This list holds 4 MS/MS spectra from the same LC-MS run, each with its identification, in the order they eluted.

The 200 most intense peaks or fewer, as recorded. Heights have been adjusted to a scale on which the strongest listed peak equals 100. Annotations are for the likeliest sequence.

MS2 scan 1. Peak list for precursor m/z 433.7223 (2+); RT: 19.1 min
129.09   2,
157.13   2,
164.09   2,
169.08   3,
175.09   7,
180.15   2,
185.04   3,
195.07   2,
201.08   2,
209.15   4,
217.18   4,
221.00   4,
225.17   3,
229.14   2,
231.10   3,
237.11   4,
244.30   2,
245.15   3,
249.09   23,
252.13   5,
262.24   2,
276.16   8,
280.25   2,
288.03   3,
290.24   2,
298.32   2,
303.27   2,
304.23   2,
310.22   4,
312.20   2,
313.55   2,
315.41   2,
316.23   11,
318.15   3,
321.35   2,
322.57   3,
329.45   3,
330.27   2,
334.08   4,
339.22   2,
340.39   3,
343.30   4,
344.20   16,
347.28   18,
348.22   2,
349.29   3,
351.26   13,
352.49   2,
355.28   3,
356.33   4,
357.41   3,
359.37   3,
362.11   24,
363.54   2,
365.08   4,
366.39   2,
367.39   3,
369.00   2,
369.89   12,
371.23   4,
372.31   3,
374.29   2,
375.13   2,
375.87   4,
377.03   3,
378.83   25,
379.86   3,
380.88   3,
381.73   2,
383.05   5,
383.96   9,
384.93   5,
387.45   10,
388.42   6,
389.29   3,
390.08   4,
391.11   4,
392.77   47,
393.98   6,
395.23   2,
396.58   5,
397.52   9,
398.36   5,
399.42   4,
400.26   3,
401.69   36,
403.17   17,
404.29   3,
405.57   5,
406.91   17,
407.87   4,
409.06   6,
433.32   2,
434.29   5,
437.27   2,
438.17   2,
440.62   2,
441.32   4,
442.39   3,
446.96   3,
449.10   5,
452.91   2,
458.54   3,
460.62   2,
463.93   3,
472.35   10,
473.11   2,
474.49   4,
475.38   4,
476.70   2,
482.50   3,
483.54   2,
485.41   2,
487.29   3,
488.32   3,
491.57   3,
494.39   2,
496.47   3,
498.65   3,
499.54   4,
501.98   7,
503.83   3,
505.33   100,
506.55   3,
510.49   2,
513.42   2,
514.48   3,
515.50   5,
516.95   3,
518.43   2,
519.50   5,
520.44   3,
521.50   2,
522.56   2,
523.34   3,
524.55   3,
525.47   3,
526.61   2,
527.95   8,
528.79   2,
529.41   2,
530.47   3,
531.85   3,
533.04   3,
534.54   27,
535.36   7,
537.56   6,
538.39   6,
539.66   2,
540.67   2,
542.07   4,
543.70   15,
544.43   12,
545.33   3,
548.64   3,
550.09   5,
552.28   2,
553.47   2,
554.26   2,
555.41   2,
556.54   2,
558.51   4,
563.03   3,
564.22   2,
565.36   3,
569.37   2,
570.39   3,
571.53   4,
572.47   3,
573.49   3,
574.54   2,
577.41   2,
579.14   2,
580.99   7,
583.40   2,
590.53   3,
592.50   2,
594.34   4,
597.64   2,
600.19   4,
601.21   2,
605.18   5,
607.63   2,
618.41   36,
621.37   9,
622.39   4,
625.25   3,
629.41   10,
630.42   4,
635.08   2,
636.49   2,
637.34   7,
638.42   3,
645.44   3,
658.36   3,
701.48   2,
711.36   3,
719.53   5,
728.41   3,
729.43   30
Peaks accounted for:
231.10	b2-H2O
249.09	b2
276.16	y2
344.20	b3-H2O
347.28	y3
351.26	y7-H2O^2
362.11	b3
505.33	y5
618.41	y6
Peptide: M(+15.99)TLSAATR (99%)
Molecular formula: C34H63N11O13S
Cleavages seen: 4 of 7
Organism: Mus musculus
Precursor neutral mass: 865.430 Da

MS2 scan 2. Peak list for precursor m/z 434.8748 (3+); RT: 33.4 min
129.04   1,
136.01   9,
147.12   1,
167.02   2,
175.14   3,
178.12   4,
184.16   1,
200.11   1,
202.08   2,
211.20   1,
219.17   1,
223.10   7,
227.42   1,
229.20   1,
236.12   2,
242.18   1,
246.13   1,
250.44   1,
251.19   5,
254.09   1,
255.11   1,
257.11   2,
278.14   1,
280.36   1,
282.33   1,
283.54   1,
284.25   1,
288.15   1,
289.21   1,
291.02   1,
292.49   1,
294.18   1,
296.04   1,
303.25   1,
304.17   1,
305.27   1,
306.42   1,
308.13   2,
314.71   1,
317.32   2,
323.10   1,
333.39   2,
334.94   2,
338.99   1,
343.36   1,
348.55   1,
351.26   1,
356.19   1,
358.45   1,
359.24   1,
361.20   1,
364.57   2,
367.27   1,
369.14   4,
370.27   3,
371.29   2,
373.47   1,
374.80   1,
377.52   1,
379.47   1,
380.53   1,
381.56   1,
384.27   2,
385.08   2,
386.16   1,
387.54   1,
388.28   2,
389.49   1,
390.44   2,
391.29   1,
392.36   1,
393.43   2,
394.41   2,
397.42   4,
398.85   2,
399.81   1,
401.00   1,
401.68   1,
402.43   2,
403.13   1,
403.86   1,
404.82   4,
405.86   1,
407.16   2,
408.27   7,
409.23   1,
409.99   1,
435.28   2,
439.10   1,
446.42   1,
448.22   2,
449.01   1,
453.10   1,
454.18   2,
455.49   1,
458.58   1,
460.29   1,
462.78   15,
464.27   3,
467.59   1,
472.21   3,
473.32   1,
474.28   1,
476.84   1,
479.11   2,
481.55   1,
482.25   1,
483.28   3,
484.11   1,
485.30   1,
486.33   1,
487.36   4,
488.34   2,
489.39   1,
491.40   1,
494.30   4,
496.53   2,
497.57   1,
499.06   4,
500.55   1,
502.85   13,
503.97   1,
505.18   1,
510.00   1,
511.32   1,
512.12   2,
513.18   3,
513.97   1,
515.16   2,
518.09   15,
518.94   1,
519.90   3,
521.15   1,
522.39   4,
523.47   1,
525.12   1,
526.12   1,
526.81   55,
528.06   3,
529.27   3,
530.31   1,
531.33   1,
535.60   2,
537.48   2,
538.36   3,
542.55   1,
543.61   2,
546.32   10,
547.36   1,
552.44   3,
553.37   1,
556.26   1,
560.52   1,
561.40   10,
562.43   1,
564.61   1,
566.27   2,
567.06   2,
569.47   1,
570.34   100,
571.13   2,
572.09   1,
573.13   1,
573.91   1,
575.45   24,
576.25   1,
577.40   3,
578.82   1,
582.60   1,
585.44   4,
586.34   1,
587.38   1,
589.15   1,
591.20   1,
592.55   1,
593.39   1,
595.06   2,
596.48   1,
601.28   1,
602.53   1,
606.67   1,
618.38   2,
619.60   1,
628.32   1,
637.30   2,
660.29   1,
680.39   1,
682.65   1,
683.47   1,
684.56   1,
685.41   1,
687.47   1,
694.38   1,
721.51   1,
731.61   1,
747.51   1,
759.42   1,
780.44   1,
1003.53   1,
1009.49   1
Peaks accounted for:
136.01	immonium Y
223.10	a2
251.19	b2
393.43	y3
397.42	y6^2
462.78	y7^2
518.09	y8-H2O^2 or y8-NH3^2
522.39	y4
523.47	y4 isotope
526.81	y8^2
561.40	y9-H2O^2
570.34	y9^2
637.30	y5
Peptide: YSQMRDEVFK (99%)
Molecular formula: C57H87N15O18S
Cleavages seen: 7 of 9
Precursor neutral mass: 1301.603 Da

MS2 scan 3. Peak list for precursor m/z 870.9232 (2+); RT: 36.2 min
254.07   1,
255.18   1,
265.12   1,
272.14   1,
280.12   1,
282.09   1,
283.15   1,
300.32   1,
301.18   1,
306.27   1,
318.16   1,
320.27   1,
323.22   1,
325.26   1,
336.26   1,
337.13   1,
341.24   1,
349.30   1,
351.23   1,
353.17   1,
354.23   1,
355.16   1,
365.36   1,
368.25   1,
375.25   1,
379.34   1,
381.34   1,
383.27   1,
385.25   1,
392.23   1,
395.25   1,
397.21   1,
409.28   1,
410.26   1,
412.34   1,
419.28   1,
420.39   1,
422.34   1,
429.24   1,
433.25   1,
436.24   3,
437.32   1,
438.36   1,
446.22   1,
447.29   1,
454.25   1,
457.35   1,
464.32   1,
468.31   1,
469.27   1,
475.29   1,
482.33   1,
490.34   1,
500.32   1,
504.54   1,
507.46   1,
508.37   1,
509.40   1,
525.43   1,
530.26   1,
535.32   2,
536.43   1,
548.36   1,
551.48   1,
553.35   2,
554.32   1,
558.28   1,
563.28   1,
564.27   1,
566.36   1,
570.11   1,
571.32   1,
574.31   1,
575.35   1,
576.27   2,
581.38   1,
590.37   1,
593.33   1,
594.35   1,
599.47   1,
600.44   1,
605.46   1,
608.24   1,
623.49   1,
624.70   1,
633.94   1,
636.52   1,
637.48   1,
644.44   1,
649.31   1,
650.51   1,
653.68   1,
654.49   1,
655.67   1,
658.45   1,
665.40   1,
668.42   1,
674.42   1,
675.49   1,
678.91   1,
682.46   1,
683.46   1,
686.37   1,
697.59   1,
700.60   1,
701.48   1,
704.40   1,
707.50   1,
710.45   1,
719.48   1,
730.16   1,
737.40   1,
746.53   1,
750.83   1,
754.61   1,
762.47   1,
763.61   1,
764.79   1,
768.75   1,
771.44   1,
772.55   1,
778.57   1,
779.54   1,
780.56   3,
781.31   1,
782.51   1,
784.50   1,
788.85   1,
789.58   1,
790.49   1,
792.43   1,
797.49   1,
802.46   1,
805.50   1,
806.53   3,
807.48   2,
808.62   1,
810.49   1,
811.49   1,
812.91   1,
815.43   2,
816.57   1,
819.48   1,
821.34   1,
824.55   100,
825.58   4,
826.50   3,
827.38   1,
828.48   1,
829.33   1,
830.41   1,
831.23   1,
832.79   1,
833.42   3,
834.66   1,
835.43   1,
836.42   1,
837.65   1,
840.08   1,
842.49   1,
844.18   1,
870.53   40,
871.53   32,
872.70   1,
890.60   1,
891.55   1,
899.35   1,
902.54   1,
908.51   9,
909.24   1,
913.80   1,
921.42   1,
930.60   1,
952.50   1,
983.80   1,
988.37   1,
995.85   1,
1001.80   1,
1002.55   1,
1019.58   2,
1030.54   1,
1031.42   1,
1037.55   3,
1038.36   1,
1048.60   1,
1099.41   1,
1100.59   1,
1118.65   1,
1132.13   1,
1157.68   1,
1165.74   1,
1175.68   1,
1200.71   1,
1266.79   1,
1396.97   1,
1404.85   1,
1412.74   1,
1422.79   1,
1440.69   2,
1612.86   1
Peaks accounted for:
806.53	y16-H2O^2
833.42	b7
908.51	y10
1037.55	y11
1038.36	y11 isotope
Peptide: (-17.03)-QESFTKEPTSGPPAPGK (90%)
Molecular formula: C77H117N19O27
Cleavages seen: 2 of 16
Precursor neutral mass: 1739.832 Da

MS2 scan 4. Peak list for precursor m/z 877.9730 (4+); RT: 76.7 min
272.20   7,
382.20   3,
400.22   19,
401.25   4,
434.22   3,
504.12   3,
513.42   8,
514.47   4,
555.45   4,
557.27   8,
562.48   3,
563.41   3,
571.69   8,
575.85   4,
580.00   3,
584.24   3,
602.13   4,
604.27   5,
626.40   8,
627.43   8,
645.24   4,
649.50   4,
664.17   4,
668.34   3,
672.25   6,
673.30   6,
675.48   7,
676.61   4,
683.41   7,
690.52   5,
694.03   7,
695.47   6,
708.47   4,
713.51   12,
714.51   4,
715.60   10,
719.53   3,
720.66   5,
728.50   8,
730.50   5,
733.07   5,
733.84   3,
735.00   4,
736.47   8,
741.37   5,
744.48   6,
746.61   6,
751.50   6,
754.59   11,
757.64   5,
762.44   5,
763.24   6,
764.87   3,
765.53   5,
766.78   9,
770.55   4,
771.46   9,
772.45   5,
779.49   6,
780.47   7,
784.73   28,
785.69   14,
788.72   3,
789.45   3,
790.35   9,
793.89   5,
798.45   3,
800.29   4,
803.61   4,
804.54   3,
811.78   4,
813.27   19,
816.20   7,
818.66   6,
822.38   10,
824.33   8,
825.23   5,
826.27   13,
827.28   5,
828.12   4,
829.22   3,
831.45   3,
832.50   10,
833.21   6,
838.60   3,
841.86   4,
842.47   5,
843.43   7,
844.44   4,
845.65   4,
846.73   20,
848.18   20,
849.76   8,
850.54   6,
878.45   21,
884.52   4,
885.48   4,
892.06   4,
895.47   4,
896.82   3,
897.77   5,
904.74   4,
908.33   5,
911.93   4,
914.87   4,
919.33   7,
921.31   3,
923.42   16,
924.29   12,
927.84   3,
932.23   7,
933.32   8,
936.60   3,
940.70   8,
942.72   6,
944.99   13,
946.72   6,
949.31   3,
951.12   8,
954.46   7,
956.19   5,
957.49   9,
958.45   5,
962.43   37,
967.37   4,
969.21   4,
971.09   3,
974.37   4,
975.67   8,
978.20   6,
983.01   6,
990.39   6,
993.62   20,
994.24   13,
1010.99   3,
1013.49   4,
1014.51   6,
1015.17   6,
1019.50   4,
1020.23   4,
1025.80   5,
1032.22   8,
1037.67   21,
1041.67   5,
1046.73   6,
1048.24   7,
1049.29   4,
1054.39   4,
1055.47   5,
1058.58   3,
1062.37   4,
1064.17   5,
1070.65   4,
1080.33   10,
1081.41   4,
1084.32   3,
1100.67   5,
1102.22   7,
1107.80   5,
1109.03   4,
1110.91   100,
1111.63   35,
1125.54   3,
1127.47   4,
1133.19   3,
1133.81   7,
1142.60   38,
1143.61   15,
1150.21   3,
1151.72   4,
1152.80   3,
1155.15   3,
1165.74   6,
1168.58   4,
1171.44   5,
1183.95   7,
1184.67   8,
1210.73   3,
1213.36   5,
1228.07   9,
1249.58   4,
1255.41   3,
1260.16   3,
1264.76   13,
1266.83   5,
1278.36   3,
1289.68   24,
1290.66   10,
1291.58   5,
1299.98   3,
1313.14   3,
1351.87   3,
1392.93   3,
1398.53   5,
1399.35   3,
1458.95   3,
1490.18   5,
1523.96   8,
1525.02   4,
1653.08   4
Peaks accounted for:
272.20	y2
400.22	y3
401.25	y3 isotope
513.42	y4
626.40	y5
713.51	y6
714.51	y6 isotope
771.46	b7
772.45	b7 isotope
832.50	y15^2
884.52	b8
923.42	b16^2
962.43	y17^2
1013.49	b9
1037.67	y9-H2O
1110.91	y20^2
1142.60	b10
1143.61	b10 isotope
1228.07	b22^2
1264.76	y11-NH3
1289.68	b11
1290.66	b11 isotope
Peptide: NPTMVEVLEEFPSIQMPATLLLTQLSLLQPR (99%)
Molecular formula: C158H262N38O47S2
Cleavages seen: 13 of 30
Precursor neutral mass: 3507.863 Da

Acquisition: The study covers Mus musculus and Rattus norvegicus. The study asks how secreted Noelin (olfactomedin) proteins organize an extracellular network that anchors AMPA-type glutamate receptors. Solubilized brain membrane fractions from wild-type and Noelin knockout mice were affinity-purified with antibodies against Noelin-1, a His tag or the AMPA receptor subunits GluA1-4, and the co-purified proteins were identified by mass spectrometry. Recorded for this sample: method: Orbitrap Elite, nanoLC-MS/MS, CID top-10, positive; genotype: wild type; treatment: affinity purification with anti-GluA1-4 antibody mix. The sample was digested using trypsin. The spectra were recorded with CID fragmentation. Expect fragment mass errors of up to 0.5 m/z.